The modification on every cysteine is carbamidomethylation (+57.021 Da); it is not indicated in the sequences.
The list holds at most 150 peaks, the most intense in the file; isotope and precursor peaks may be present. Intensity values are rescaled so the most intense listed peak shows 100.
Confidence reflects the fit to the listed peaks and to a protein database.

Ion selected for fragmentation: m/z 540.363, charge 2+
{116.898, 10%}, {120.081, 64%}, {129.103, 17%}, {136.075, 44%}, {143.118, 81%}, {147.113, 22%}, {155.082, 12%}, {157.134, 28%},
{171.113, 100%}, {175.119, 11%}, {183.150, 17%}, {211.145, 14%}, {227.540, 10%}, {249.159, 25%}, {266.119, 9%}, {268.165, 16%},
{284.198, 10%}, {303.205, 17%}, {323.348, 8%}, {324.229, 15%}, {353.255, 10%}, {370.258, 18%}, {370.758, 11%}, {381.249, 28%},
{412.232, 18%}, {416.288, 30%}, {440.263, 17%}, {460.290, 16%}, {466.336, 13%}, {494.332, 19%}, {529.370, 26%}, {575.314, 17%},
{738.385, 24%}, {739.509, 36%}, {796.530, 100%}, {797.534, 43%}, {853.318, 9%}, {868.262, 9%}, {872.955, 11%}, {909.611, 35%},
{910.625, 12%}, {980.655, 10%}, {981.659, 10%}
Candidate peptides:
* VAIGPILLGVK 99%
Modifications: none | Calculated mass: 1078.7114 Da | Share of listed intensity explained: 65% | Backbone bonds with an ion: 8 of 10 | Source protein: Fused malic enzyme oxidoreductase phosphotransacetylase (maeB1, Q1LIV8) | Position in protein: 821-831 | Organism: Cupriavidus metallidurans | Neutral mass: 1078.711 Da
Assignments: y1 = 147.11; y3 = 303.21; y4 = 416.29; y5 = 529.37; y7 = 739.51; y7^2 = 370.26; y8 = 796.53; y9 = 909.61; y10 = 980.66; b2 = 171.11; b3 = 284.20; y1-18 = 129.10; a2 = 143.12; int(GP) = 155.08; int(PI-28) = 183.15; int(PI) = 211.15; int(IGP) = 268.17; int(PIL) = 324.23; int(IGPI) = 381.25; int(PILLG) = 494.33; y7^2 M+1 = 370.76; y8 M+1 = 797.53; y10 M+1 = 981.66

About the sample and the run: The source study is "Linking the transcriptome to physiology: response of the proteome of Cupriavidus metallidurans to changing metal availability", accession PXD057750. The biological source of the sample is Cupriavidus metallidurans CH34. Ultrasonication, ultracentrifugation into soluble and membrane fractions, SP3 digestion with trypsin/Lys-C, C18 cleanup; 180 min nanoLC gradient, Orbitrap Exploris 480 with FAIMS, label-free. The sample: medium: Tris-buffered mineral salt medium with sodium gluconate. The protein sample was treated with trypsin for digestion. Fragmentation by HCD; spectra measured on Orbitrap Exploris 480.